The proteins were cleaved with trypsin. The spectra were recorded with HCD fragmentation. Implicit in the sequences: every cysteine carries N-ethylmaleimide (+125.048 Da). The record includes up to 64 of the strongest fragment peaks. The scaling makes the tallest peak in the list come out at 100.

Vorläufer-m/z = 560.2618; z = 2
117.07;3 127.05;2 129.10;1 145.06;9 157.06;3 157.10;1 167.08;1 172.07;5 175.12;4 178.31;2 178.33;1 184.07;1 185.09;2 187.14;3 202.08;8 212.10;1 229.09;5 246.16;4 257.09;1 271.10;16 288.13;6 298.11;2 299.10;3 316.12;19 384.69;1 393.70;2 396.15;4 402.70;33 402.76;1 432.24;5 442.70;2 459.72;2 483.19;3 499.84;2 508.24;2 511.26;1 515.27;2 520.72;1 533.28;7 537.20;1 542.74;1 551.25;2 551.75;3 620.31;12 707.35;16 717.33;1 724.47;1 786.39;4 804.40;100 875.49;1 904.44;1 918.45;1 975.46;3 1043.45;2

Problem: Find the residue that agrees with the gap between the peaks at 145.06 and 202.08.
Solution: Peak-to-peak difference 57.02; matches glycine (G), residue mass 57.02.

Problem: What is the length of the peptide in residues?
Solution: A total of 11 residues.

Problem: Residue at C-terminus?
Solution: The residue is arginine (R).

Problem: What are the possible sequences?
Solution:
1. SGGNPSSTWAR (confidence 99%)

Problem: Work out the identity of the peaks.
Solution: 804.40 [y_7], 402.70 [y_7++], 316.12 [b_4], 707.35 [y_6], 620.31 [y_5], 145.06 [b_2], 202.08 [b_3], 533.28 [y_4], 288.13 [a_4], 432.24 [y_3], 172.07 [internal GN], 229.09 [internal GGN], 786.39 [y_7-H2O], 246.16 [y_2], 175.12 [y_1], 396.15 [b_5-NH3], 551.75 [parent-NH3++], 483.19 [b_6-NH3], 975.46 [y_9], 117.07 [a_2], 299.10 [b_4-NH3], 393.70 [y_7-H2O++], 551.25 [parent-H2O++], 459.72 [y_8++], 127.05 [b_2-H2O], 185.09 [internal PS], 298.11 [b_4-H2O], 515.27 [y_4-H2O], 508.24 [y_10-NH3++], 918.45 [y_8], 157.10 [internal PS-CO], 184.07 [b_3-H2O], 167.08 [internal PS-H2O], 212.10 [internal NP]

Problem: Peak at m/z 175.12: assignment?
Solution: Ion y_1 is the peak at m/z 175.12: the last residue (R), charge 1+.

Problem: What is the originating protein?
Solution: RING-type E3 ubiquitin transferase (FGENESH: predicted gene_4.125, A0A0K3CC63, Rhodotorula toruloides), residues 618 to 628; it is shared, with other genes numbering 2.

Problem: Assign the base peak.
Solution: That's y_7 at m/z 804.40, in other words the last 7 residues (PSSTWAR), charge 1+.